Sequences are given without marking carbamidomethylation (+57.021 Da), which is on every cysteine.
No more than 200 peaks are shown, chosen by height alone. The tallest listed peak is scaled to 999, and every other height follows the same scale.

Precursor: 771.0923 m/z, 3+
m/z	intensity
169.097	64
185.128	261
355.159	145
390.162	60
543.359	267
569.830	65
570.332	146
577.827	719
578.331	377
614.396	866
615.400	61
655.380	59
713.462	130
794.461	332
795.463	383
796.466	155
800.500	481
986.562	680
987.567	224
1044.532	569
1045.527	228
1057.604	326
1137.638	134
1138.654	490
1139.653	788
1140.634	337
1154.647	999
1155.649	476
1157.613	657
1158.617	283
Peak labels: 1154.647 -> y12; 614.396 -> y6; 577.827 -> y12++; 986.562 -> y10; 1157.613 -> b10; 1044.532 -> b9; 800.500 -> y8; 1155.649 -> y12 isotope; 578.331 -> y12++ isotope; 1057.604 -> y11; 1158.617 -> b10 isotope; 543.359 -> y5; 185.128 -> internal AL; 1045.527 -> b9 isotope; 987.567 -> y10 isotope; 355.159 -> internal PAGE; 713.462 -> y7; 169.097 -> internal PA; 615.400 -> y6 isotope; 390.162 -> internal EPY; 655.380 -> b6
Call: IKLNGEPYELPAGESVAALLAR (good, 90%)
Modified residues: none
Error: -1.4 ppm
Share of listed intensity explained: 74%
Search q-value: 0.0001
Source protein: Sulfur carrier protein ThiS (PP_5105, Q88CS5)
Measured neutral mass: 2310.255 Da

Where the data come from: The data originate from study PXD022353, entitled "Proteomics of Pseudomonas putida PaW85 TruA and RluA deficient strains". Biological source: Pseudomonas putida KT2440. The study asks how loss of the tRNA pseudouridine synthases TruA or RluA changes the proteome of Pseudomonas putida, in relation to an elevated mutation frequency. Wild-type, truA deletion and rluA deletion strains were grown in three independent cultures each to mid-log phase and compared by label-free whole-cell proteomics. Sample conditions: strain: PaW85 (KT2440 isogenic); material: whole cells; genotype: truA deletion; medium: M9 glucose + casamino acids; time: mid-log phase. The proteins were cleaved with trypsin. Acquisition instrument: LTQ Orbitrap XL.